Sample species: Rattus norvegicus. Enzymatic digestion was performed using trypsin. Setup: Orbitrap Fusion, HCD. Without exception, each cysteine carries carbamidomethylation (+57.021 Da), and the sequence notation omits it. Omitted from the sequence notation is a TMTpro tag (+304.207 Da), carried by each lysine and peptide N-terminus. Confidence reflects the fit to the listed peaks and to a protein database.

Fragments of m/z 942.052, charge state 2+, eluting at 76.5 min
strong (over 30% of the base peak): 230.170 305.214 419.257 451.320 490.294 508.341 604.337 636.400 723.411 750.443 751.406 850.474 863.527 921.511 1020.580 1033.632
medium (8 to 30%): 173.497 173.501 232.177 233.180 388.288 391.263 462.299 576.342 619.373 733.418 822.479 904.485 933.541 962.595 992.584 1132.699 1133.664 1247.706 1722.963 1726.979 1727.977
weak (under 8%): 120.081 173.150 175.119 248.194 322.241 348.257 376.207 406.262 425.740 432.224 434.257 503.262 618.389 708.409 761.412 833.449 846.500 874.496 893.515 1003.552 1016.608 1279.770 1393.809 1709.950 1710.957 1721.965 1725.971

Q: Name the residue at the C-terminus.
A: Lysine [K].

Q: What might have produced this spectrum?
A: NANFVAVLNQGK
Match confidence: near certain

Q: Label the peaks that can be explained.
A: 120.081: F immonium | 305.214: tag ion | 391.263: a1 | 419.257: b1 | 432.224: internal ANFV | 451.320: y1 | 462.299: a2 | 490.294: b2 | 508.341: y2 | 576.342: a3 | 604.337: b3 | 618.389: y3-18 | 619.373: y3-17 | 636.400: y3 | 723.411: a4 | 733.418: y4-17 | 750.443: y4 | 751.406: b4 | 822.479: a5 | 833.449: b5-17 | 846.500: y5-17 | 850.474: b5 | 863.527: y5 | 893.515: a6 | 904.485: b6-17 | 921.511: b6 | 933.541: precursor-17(2+) | 962.595: y6 | 992.584: a7 | 1003.552: b7-17 | 1016.608: y7-17 | 1020.580: b7 | 1033.632: y7 | 1132.699: y8 | 1133.664: b8 | 1247.706: b9 | 1279.770: y9 | 1393.809: y10

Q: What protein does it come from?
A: ATP-binding cassette sub-family B member 10, mitochondrial (Abcb10, Q5FVL8), residues 662 to 673.

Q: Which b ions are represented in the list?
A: b1, b2, b3, b4, b5, b6, b7, b8 and b9.

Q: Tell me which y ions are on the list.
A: y1, y2, y3, y4, y5, y6, y7, y8, y9 and y10.

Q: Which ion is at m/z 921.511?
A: The peak at m/z 921.511 comes from b6, that is, the first 6 residues (NANFVA), charge 1+.